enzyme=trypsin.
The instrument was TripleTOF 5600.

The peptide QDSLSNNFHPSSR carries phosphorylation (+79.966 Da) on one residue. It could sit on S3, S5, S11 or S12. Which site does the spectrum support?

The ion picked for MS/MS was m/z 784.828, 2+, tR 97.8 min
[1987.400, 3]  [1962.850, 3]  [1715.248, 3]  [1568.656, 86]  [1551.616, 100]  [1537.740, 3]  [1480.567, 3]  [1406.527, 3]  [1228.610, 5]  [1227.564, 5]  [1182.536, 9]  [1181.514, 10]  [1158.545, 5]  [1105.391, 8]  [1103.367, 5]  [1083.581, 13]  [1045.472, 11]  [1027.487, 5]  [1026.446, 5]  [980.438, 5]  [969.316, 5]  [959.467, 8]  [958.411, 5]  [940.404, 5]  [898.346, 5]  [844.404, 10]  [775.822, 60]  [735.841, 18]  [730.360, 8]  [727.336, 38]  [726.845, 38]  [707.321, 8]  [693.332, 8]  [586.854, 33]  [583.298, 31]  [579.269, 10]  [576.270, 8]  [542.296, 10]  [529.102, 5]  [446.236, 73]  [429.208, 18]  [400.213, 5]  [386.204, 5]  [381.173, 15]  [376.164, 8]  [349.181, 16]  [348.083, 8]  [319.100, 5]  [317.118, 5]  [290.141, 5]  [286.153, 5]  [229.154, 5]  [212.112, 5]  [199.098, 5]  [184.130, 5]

It is on S3, making the peptide QDS(+79.97)LSNNFHPSSR. A fit to y9 at 1045.472 and y10 at 1158.545 is obtained with S3 and not with S5. Evidence: y3 at 349.181, y4 at 446.236 and y5 at 583.298. Fits S3. Does not fit S11. A modification at S3 accounts for y3 at 349.181, y4 at 446.236 and y5 at 583.298, whereas one at S12 does not.

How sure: 0.98
Fragment matches:
349.181	y3 +SSR
446.236	y4 +P
583.298	y5 +H
730.360	y6 +F
844.404	y7 +N
1045.472	y9 +SN
1158.545	y10 +L
429.208	y4-NH3
1027.487	y9-H2O
1227.564	y11-H3PO4
969.316	b8-NH3
1105.391	b9-H2O
735.841	parent-H3PO4++
775.822	parent-H2O++